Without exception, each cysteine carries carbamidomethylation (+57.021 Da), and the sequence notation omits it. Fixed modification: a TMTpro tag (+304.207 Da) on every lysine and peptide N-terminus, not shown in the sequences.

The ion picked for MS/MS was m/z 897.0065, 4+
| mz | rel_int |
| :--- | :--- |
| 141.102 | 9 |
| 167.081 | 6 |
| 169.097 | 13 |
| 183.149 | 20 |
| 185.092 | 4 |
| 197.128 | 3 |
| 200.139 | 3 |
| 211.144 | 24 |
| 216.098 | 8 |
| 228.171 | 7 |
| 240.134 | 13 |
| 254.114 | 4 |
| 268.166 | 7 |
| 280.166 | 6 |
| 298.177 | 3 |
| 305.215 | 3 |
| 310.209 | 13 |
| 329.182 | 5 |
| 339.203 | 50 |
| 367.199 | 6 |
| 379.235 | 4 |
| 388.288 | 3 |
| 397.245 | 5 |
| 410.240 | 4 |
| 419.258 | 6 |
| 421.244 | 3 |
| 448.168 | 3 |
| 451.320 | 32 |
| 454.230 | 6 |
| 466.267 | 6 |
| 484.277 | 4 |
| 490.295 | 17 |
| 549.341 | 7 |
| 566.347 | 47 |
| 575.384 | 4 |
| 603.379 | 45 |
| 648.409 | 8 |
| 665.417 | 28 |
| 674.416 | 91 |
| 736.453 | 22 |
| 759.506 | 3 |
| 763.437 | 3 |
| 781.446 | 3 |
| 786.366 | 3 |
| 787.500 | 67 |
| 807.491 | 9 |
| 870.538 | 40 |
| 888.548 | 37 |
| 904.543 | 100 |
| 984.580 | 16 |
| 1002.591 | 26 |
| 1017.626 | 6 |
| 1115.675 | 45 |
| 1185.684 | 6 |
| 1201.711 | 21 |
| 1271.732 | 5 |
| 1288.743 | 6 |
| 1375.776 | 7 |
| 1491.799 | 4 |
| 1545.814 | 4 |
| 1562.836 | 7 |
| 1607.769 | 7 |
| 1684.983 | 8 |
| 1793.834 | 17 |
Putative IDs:
- NAIAITNISSSDAPLQPLVSSPSLPAAVDK - firm
Mods: only the fixed ones
Chemical formula: C146[13C]14H268N36[15N]4O51
Calculated mass: 3583.9958 Da
Error: +0.3 ppm
Bond coverage: 21 of 29
From protein: Small ArfGAP 1 (Smap1, A0ABK0L9X6)
Protein positions: 234-263
Neutral mass: 3583.997 Da
Ions assigned: {"141.102": "int. AP-CO", "167.081": "int. SP-H2O", "169.097": "int. AP", "183.149": "int. PL-CO", "185.092": "int. SP", "211.144": "int. PL", "216.098": "int. TN", "240.134": "int. PAA", "280.166": "int. PSL-H2O", "298.177": "int. PSL", "305.215": "whole tag", "329.182": "int. ITN", "339.203": "int. PLQ", "397.245": "int. PLVS", "410.240": "int. APLQ", "419.258": "b1", "451.320": "y1", "454.230": "int. PAAVD", "466.267": "int. PSLPA", "484.277": "int. PLVSS", "490.295": "b2", "549.341": "int. PLQPL", "566.347": "y2", "575.384": "a3", "603.379": "b3", "648.409": "int. PLQPLV", "665.417": "y3", "674.416": "b4", "736.453": "y4", "759.506": "a5", "787.500": "b5", "807.491": "y5", "870.538": "b6-H2O", "888.548": "b6", "904.543": "y6", "984.580": "b7-H2O", "1002.591": "b7", "1017.626": "y7", "1115.675": "b8", "1185.684": "b9-NH3", "1201.711": "y9", "1271.732": "b10-H2O", "1288.743": "y10", "1375.776": "y11", "1491.799": "b12", "1545.814": "b13-NH3", "1562.836": "b13", "1684.983": "y14"}

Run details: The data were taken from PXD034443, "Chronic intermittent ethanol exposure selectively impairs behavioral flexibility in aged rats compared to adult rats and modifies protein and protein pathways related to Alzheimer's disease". The sample under study is from Rattus norvegicus. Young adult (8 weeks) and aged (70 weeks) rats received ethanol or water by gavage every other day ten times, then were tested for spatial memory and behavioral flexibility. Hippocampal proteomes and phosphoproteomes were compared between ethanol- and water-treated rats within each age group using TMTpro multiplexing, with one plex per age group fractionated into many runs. Recorded for this sample: material: hippocampus; time: young adult (8 weeks old at start); tmt mix: ethanol gavage and water gavage rats; fraction: 8. The digest was prepared with trypsin. The instrument used was Q Exactive HF.